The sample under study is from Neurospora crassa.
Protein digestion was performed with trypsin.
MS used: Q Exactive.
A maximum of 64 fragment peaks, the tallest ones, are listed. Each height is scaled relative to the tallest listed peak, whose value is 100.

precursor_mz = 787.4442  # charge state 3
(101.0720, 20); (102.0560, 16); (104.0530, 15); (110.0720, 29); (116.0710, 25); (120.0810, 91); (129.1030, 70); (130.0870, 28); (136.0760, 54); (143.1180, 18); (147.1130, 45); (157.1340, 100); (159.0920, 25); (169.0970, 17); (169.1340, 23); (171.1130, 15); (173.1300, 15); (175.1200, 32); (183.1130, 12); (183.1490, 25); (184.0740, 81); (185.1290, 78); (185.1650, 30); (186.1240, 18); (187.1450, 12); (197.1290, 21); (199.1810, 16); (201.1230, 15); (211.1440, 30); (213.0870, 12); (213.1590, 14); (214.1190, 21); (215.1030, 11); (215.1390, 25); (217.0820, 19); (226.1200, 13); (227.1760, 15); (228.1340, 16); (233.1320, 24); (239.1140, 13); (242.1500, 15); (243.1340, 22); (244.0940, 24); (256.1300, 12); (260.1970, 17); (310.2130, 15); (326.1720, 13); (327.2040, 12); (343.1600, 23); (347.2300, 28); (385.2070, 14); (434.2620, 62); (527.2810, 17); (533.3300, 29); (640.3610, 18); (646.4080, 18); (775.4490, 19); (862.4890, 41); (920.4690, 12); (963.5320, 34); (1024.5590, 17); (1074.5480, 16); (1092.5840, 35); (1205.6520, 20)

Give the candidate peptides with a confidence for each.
{"AIVDQISTLTLLETSELVSSLK": 0.99}

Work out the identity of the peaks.
101.07 = imm(Q), 102.06 = imm(E), 129.10 = y1-H2O+, 130.09 = y1-NH3+, 147.11 = y1+, 157.13 = a2+, 185.13 = b2+, 260.20 = y2+, 343.16 = int VDQ, 347.23 = y3+, 434.26 = y4+, 527.28 = b5+, 533.33 = y5+, 640.36 = b6+, 646.41 = y6+, 775.45 = y7+, 862.49 = y8+, 963.53 = y9+, 1024.56 = b10-H2O+, 1092.58 = y10+, 1205.65 = y11+

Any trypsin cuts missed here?
There are none.

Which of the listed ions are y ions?
y1, y2, y3, y4, y5, y6, y7, y8, y9, y10 and y11.

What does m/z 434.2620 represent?
The ion y4+ gives the peak at m/z 434.2620; it corresponds to the last 4 residues (SSLK), charge 1+.

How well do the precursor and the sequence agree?
Computed m/z 787.4439, giving +0.4 ppm error.